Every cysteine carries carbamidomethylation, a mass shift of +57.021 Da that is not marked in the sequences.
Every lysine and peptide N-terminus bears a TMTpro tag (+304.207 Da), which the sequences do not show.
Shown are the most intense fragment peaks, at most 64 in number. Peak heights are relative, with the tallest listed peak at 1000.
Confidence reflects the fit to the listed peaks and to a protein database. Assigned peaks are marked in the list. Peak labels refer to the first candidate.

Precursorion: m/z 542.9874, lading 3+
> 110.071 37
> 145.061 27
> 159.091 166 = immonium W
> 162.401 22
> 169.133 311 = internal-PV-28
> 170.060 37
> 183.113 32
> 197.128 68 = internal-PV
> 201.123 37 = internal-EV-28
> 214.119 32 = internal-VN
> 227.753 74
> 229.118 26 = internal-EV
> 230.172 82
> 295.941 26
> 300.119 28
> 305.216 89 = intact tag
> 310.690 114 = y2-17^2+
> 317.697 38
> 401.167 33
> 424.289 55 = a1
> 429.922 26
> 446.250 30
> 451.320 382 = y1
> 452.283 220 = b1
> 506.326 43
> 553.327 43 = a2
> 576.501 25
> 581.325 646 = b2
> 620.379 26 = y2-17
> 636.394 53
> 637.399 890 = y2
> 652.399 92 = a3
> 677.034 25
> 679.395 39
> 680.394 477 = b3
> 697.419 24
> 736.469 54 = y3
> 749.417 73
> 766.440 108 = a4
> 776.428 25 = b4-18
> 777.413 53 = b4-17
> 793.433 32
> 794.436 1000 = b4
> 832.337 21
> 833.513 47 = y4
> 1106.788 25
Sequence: FEVNPVWK (very strong, 99%)
PTMs: only the fixed ones
Formula: C66[13C]14H121N13[15N]4O18
Cleavages seen: 7 of 7
Protein's organism: Homo sapiens
Observed mass: 1625.940 Da
Order not shown by the fragments: none

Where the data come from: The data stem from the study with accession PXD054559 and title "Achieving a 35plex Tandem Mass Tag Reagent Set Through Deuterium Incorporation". Organism: Homo sapiens. The sample: material: cells. The proteins underwent trypsin digestion. Ions fragmented via HCD.